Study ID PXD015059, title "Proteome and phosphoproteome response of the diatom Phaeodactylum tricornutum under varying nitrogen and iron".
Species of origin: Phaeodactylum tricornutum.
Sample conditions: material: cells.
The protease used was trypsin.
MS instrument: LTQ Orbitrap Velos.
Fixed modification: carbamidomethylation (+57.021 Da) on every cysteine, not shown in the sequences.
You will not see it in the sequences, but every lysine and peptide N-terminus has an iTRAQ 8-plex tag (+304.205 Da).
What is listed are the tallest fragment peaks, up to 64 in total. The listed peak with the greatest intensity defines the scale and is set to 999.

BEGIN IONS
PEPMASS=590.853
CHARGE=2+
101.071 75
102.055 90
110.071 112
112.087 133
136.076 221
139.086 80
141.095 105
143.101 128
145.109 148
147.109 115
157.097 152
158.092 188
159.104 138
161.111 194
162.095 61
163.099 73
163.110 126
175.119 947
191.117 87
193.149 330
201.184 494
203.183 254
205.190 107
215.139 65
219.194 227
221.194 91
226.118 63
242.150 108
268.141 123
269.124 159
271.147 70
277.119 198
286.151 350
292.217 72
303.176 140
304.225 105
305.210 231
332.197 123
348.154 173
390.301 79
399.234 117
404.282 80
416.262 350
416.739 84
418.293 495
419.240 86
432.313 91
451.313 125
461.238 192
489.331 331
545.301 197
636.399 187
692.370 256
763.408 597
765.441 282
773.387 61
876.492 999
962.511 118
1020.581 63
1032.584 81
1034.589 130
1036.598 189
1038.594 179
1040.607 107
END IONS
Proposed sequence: LAFEIQR (almost certain, 99%)
PTMs: only the fixed ones; Molecular formula: C47[13C]7H89N14[15N]O14; Calculated mass: 1179.6919 Da; Explained intensity: 45%; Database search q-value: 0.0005; From protein: Uncharacterized protein (PTTT1_LOCUS29582, A0A8J9TPW9); Species: Phaeodactylum tricornutum
What each peak is: imm Q at 101.071; imm E at 102.055; imm R-NH3 at 112.087; y1-NH3 at 158.092; y1 at 175.119; y2-NH3 at 286.151; y2 at 303.176; whole tag at 305.210; int(AFE) at 348.154; a1 at 390.301; y3-NH3 at 399.234; y3 at 416.262; b1 at 418.293; int(AFEI) at 461.238; b2 at 489.331; y4 at 545.301; b3 at 636.399; y5 at 692.370; y6 at 763.408; b4 at 765.441